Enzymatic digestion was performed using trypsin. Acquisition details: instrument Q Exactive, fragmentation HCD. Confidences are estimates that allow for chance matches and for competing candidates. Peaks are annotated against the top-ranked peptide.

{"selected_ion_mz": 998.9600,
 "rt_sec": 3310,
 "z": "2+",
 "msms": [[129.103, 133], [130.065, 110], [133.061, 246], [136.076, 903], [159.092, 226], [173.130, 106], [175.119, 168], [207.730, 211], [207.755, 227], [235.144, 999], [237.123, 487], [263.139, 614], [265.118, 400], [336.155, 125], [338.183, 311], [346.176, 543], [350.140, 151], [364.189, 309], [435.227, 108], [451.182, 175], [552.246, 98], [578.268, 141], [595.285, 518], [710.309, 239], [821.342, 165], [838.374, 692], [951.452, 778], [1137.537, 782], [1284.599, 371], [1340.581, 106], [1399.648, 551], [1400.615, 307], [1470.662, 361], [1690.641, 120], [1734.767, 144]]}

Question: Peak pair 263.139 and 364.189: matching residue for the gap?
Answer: Taking the difference yields 101.050, in agreement with threonine (T), residue mass 101.048.

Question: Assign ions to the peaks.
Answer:
136.08 Y immonium
159.09 W immonium
175.12 y1
235.14 a2
237.12 TY-CO internal
263.14 b2
265.12 TY internal
336.16 TYA internal
338.18 y2
346.18 b3-H2O
364.19 b3
435.23 VTYA internal
451.18 TYAD internal
595.29 y4
710.31 y5
821.34 y6-NH3
838.37 y6
951.45 y7
1137.54 y8
1284.60 y9
1399.65 y10
1470.66 y11
1734.77 y13

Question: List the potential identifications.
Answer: YVTYADFWIQDQEYR
Est. probability: 0.99
Other possibilities: -